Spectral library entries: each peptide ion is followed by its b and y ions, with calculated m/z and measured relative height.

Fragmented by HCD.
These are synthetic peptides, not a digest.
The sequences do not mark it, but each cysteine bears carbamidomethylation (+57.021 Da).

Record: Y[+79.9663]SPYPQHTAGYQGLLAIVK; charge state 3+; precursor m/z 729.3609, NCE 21
147.113  200 y1
246.181  200 y2
331.069  700 b2
421.279  400 y8^2
428.122  500 b3
502.811  200 y9^2
531.321  200 y10^2
543.386  100 y5
591.185  1400 b4
591.734  200 b10^2
656.471  200 y6
673.266  700 b11^2
685.893  400 y13^2
713.492  1899 y7
737.295  1400 b12^2
765.806  200 b13^2
798.449  9999 y15^2
822.348  400 b14^2
841.551  700 y8
879.981  800 y16^2
914.409  200 b16^2
928.507  4099 y17^2
970.951  200 b17^2
1061.635  600 y10
1125.440  200 b9
1182.462  200 b10
1345.525  200 b11

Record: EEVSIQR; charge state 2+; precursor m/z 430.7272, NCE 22
175.119  800 y1
252.150  300 y4^2
259.092  1500 b2
301.685  2099 y5^2
303.178  3501 y2
358.161  200 b3
416.262  2500 y3
503.294  9999 y4
602.362  3999 y5
731.405  200 y6

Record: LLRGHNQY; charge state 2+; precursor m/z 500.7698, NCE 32
182.081  3200 y1
227.175  300 b2
289.182  1000 b5^2
310.140  700 y2
346.204  5698 b6^2
383.277  700 b3
410.233  9999 b7^2
424.183  400 y3
440.298  400 b4
444.228  400 y7^2
577.357  5097 b5
618.263  200 y5
691.400  3899 b6
774.364  800 y6
819.458  400 b7
887.448  300 y7

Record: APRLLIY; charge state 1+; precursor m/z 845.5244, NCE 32
169.097  1100 b2
325.198  6498 b3
438.282  1500 b4
551.366  5000 b5
664.450  9999 b6
677.434  6098 y5

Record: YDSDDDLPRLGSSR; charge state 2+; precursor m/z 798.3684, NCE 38
175.119  1600 y1
262.151  200 y2
279.098  1200 b2
349.183  200 y3
366.130  200 b3
386.725  1600 y7^2
406.204  900 y4
443.267  9999 y8^2
481.157  100 b4
500.780  3401 y9^2
519.289  1300 y5
558.294  2600 y10^2
596.183  200 b5
615.807  200 y11^2
659.323  3899 y12^2
711.210  300 b6
716.837  300 y13^2
772.442  200 y7
885.526  100 y8

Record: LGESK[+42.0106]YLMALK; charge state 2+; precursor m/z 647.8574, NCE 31
147.113  3601 y1
171.113  4399 b2
260.197  2600 y2
300.155  1999 b3
331.234  4399 y3
387.187  900 b4
454.767  1000 y7^2
462.274  5400 y4
498.283  1800 y8^2
557.293  400 b5
562.805  200 y9^2
575.359  5000 y5
591.315  400 y10^2
720.356  600 b6
738.422  9999 y6
833.440  500 b7
908.527  3798 y7
964.481  400 b8
995.559  8398 y8
1035.518  800 b9
1124.602  2199 y9
1181.623  7797 y10

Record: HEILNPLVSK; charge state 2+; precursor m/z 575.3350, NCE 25
147.113  1200 y1
234.145  6601 y2
267.109  9999 b2
304.164  300 b5^2
333.213  1999 y3
352.690  2800 b6^2
380.193  3501 b3
409.232  1999 b7^2
458.766  1100 b8^2
493.277  1600 b4
502.282  400 b9^2
543.350  2199 y5
607.320  3999 b5
657.393  1500 y6
704.373  200 b6
770.477  3300 y7
817.457  2199 b7
883.561  7797 y8
916.525  3401 b8
1003.557  600 b9
1012.604  4599 y9

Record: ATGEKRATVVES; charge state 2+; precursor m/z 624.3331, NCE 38
106.050  3999 y1
173.092  7167 b2
235.092  2500 y2
334.161  1000 y3
359.156  666 b4
457.756  8334 b9^2
507.291  3833 b10^2
571.812  2834 b11^2
588.815  1166 y11^2
643.352  2500 b6
761.415  1500 y7
815.437  4665 b8
889.510  2666 y8
914.505  9999 b9
1013.574  6332 b10
1018.553  666 y9
1075.574  5000 y10
1142.616  1333 b11

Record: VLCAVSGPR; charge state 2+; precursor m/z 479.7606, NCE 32
175.119  200 y1
213.160  1400 b2
258.150  200 y5^2
272.172  100 y2
329.193  700 y3
373.190  500 b3
373.684  700 y7^2
416.225  2700 y4
430.226  300 y8^2
444.228  200 b4
515.294  2600 y5
586.331  4299 y6
746.361  9999 y7
859.445  900 y8

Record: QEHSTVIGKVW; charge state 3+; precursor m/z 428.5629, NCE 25
205.097  1800 y1
241.603  200 b4^2
292.127  1200 b5^2
301.687  2700 y5^2
304.166  1899 y2
341.661  400 b6^2
351.221  200 y6^2
395.167  500 b3
432.261  600 y3
482.199  300 b4
489.282  9999 y4
513.790  300 y9^2
540.296  400 b10^2
578.311  200 y10^2
583.247  2800 b5
602.366  7402 y5
682.315  3300 b6
701.434  900 y6
852.421  100 b8